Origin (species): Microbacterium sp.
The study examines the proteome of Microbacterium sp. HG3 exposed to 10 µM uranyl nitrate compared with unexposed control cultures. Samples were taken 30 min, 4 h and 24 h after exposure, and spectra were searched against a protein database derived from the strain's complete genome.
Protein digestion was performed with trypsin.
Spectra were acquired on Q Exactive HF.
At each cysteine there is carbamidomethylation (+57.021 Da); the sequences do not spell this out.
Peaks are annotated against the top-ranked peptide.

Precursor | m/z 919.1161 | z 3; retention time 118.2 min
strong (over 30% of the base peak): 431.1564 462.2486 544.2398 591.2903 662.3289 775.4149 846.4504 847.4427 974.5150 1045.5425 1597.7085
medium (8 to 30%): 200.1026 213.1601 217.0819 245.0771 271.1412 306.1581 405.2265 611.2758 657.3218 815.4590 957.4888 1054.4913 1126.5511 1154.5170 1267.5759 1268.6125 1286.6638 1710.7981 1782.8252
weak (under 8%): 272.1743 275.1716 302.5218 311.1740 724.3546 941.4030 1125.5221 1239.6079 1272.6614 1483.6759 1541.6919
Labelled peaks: 306.1581 -> y2 +MR; 405.2265 -> y3 +V; 462.2486 -> y4 +G; 591.2903 -> y5 +E; 662.3289 -> y6 +A; 775.4149 -> y7 +L; 846.4504 -> y8 +A; 974.5150 -> y9 +Q; 1045.5425 -> y10 +A; 1272.6614 -> y13 +GGL; 245.0771 -> b2 +DE; 431.1564 -> b3 +W; 544.2398 -> b4 +L; 657.3218 -> b5 +I; 1154.5170 -> b10; 1267.5759 -> b11 +L; 1483.6759 -> b13 +SE; 1597.7085 -> b15 +GG; 1710.7981 -> b16 +L; 957.4888 -> y9-NH3; 217.0819 -> a2; 1239.6079 -> a11; 200.1026 -> AQ internal; 271.1412 -> AQA internal
Peptide call: DEWLISSAHDLSEGGLAQALAEGVMR (firm, 99%)
Precursor mass error: -0.7 ppm
Explained intensity: 83%
Bonds covered: 17 of 25
From protein: Phosphoribosylformylglycinamidine synthase subunit PurL (purL, A0AAJ5VBL7)
Residues the ladder does not order: D1-E2, S6-D10, S12-E13, M25-R26